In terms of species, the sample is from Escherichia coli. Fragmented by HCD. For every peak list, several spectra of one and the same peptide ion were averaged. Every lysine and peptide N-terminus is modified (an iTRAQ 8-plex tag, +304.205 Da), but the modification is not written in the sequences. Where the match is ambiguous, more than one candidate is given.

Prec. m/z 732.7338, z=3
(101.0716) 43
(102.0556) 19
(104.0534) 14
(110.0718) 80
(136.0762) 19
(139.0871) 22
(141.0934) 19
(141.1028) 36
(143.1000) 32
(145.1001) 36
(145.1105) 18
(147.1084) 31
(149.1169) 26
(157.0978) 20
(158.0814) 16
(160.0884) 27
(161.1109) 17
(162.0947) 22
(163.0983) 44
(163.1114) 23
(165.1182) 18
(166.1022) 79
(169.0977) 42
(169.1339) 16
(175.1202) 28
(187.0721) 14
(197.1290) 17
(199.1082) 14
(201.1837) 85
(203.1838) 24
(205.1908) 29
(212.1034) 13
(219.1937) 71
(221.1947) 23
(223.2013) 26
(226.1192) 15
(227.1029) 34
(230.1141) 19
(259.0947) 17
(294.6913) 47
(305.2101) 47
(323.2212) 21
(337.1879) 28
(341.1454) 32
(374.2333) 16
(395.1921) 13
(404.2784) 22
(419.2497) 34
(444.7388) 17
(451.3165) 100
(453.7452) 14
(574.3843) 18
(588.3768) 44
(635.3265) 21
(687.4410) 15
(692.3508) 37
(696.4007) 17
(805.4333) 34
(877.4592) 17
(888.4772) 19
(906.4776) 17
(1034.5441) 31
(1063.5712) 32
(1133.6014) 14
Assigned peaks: 451.3165 (y1 +K), 588.3768 (y2 +H), 294.6913 (y2^2), 687.4410 (y3 +V), 1063.5712 (y6 +FND), 419.2497 (b1 +N), 635.3265 (b3 +SE), 692.3508 (b4 +G), 805.4333 (b5 +L), 906.4776 (b6 +T), 1034.5441 (b7 +Q), 1133.6014 (b8 +V), 888.4772 (b6-18), 101.0716 (imm(Q)), 102.0556 (imm(E)), 110.0718 (imm(H)), 305.2101 (cleaved tag)
Proposed sequence: NSEGLTQVFNDVHK (99%)
Molecular formula: C82[13C]14H154N26[15N]2O30
Monoisotopic mass: 2195.1796 Da
Species: Escherichia coli